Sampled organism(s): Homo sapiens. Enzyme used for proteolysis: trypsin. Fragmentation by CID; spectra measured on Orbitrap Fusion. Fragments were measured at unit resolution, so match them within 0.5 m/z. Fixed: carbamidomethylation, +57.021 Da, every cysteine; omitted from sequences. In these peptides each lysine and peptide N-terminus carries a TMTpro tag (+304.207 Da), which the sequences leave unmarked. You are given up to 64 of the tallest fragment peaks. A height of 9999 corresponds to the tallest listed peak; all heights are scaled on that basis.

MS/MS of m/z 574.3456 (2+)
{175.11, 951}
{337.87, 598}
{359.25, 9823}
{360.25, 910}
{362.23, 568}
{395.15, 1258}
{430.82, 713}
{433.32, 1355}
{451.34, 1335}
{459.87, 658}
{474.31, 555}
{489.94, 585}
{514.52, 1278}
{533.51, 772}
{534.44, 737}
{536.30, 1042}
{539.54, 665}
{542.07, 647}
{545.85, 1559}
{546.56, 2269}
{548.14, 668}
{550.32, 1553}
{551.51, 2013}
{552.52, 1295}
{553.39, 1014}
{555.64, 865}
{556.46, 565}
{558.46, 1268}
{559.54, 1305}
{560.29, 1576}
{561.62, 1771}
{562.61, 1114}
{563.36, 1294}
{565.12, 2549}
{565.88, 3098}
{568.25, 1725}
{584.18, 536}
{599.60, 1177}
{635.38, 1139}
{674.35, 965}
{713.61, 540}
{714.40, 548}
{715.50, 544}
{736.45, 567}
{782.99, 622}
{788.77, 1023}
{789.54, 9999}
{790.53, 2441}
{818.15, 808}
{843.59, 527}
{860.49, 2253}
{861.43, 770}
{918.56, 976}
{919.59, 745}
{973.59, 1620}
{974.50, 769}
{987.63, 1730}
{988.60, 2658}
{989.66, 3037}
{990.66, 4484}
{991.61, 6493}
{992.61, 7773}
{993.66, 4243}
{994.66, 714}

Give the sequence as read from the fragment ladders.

The neutral mass is 1146.677 Da for the 2+ precursor at m/z 574.3456.

Series: y; read from: C-terminus; start: water plus a proton (19.018):
y1 175.11: +156.09 = R
y3 359.25: +184.14 = a gap consistent with A + L/I, or P + S
y4 474.31: +115.06 = D
The whole peptide (MH+) lies 673.37 above the last y ion, matching a gap, not read here

b fragments, read from the N-terminus, starting with one proton (1.007):
b1 362.23: +361.22 = G with the terminal +304.21
b2 433.32: +71.09 = A
b4 674.35: +241.03 = a gap consistent with L/I + Q
b5 789.54: +115.19 = D
b6 860.49: +70.95 = A
b7 973.59: +113.10 = L/I
From the final b ion to the whole peptide (MH+ minus water): 156.08 = R

Sequence with mass gaps: GA(241.03 Da)DALR. L = Leu or Ile.

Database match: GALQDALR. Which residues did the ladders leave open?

LQ weighs 241.143, for the gap of 241.03.
Its calculated mass is 1146.668 Da, and the precursor gives 1146.677.

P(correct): 99%
Ions assigned: 789.54 -> b5; 359.25 -> y3; 790.53 -> b5 isotope; 860.49 -> b6; 973.59 -> b7; 433.32 -> b2; 674.35 -> b4; 175.11 -> y1; 360.25 -> y3 isotope; 861.43 -> b6 isotope; 974.50 -> b7 isotope; 362.23 -> b1; 474.31 -> y4; 843.59 -> b6-17